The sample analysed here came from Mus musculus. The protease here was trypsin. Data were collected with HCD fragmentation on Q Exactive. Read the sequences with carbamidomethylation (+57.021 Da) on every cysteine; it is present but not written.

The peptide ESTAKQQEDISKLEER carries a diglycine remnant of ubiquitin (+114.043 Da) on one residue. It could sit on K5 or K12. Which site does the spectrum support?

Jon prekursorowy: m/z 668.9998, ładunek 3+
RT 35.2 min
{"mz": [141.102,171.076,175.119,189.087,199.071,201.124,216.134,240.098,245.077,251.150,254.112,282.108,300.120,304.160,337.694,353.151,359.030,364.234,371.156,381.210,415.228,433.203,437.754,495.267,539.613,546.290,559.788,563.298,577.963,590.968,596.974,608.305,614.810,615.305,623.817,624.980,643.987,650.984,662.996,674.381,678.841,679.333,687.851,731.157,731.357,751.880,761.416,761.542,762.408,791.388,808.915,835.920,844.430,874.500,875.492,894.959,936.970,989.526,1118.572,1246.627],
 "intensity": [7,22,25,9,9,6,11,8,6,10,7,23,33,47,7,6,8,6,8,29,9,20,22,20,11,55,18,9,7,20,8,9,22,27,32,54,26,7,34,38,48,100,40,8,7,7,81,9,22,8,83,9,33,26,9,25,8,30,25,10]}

y(5) at 674.381, y(11)(2+) at 687.851 and y(6) at 761.416 can be matched with the modification on K5, but not with it on K12. K5 bears the modification, and the peptide is ESTAK(gg)QQEDISKLEER.

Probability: 0.99
What each peak is: 679.333 (y(11)-NH3(2+)), 808.915 (y(12)(2+)), 761.416 (y(6)), 546.290 (y(4)), 678.841 (y(11)-H2O(2+)), 304.160 (y(2)), 687.851 (y(11)(2+)), 674.381 (y(5)), 662.996 (parent-H2O(3+)), 300.120 (b(3)-H2O), 844.430 (y(13)(2+)), 623.817 (y(10)(2+)), 989.526 (y(8)), 381.210 (y(6)(2+)), 615.305 (y(10)-NH3(2+)), 874.500 (y(7)), 1118.572 (y(9)), 894.959 (y(14)(2+)), 175.119 (y(1)), 614.810 (y(10)-H2O(2+)), 437.754 (y(7)(2+)), 433.203 (y(3)), 495.267 (y(8)(2+)), 559.788 (y(9)(2+)), 216.134 (int SK), 1246.627 (y(10)), 189.087 (a(2)), 835.920 (y(13)-NH3(2+)), 415.228 (int TAK(gg)), 199.071 (b(2)-H2O), 371.156 (b(4)-H2O), 596.974 (y(14)(3+)), 337.694 (y(5)(2+)), 245.077 (int ED), 201.124 (int IS)